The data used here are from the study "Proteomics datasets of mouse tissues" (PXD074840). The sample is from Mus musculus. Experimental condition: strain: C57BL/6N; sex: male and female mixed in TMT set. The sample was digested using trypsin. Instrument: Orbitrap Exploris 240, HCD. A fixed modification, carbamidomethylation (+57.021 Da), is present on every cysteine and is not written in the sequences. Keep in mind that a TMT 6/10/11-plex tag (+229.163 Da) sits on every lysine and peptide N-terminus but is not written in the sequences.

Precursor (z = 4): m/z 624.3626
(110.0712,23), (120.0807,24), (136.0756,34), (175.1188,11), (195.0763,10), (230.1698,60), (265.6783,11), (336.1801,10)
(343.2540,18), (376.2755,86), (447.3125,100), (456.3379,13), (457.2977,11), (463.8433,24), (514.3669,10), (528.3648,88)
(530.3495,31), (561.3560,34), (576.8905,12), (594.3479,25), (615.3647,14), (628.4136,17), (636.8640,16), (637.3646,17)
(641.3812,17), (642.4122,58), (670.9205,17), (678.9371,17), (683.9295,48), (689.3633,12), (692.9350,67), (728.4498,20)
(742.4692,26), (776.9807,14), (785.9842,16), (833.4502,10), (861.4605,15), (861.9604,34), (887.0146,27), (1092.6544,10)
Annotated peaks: [(376.28, "y1"), (447.31, "y2"), (594.35, "y3"), (343.25, "b1"), (456.34, "b2"), (463.84, "b4 2+"), (528.36, "b5 2+"), (576.89, "b6 2+"), (642.41, "b7 2+"), (692.94, "b8 2+"), (742.47, "b9 2+"), (785.98, "b10 2+"), (887.01, "b12 2+"), (530.35, "y3-CH4SO"), (683.93, "b8-H2O 2+"), (776.98, "b10-H2O 2+"), (230.17, "cleaved tag")]
Hits:
1. LLLKEPMTVSSDQM(ox)AK, 0.99
Monoisotopic mass: 2493.4155 Da
Precursor mass error: +2.3 ppm
Explained intensity: 64%
Bond coverage: 13 of 15
From protein: Carbonic anhydrase 3 (Ca3, P16015)
Position in protein: 209-224
Taxon: Mus musculus
Termini: one end was not made by the enzyme